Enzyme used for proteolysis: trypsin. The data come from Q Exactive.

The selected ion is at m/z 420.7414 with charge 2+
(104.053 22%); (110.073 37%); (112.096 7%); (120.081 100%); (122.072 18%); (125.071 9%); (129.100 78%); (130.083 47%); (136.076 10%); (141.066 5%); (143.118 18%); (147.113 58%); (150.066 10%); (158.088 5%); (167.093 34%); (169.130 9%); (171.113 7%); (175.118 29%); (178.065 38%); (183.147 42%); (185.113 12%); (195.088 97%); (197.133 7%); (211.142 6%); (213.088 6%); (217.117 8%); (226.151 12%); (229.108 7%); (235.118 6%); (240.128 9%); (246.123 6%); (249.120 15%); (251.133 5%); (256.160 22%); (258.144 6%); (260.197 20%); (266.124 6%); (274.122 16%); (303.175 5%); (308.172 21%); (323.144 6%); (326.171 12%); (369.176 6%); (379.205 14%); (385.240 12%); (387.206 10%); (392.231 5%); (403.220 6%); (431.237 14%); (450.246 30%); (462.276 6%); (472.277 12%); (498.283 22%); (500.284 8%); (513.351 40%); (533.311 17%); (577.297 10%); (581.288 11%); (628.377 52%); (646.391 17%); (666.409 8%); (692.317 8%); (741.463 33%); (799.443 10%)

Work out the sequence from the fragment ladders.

With a charge of 2+, the precursor at m/z 420.7414 amounts to 839.468 Da as a neutral molecule.

y ladder, read from the C-terminal end, beginning with water plus a proton (19.018):
y1 147.113: +128.095 = K
y2 260.197: +113.084 = L/I
y4 462.276: +202.079 = possibly A + M, or T + T
y5 533.311: +71.035 = A
y6 646.391: +113.080 = L/I
From the end of the y ladder to the whole peptide (MH+): 194.08 = possibly G + H

b ions: N-terminus first, starting mass one proton (1.007):
b2 195.088: +194.081 = possibly G + H
b3 308.172: +113.084 = L/I
b4 379.205: +71.033 = A
b5 450.246: +71.041 = A
b6 581.288: +131.042 = M
Final b -> MH+ less water: 241.18 = possibly K + L/I

Reading, N- to C-terminus: [194.081 Da]LAAMLK (unresolved stretches are given as masses). Read L as L or I.

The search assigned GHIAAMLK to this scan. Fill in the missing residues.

194.081 Da is GH, whose residues add up to 194.080.
Whole peptide: calculated 839.469 Da, measured 839.468.

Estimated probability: 0.99
Peak assignments: 104.053 M immonium, 110.073 H immonium, 147.113 y1, 167.093 a2, 195.088 b2, 260.197 y2, 274.122 int. AAM, 308.172 b3, 379.205 b4, 387.206 int. IAAM, 392.231 y7 2+, 450.246 b5, 462.276 y4, 533.311 y5, 581.288 b6, 646.391 y6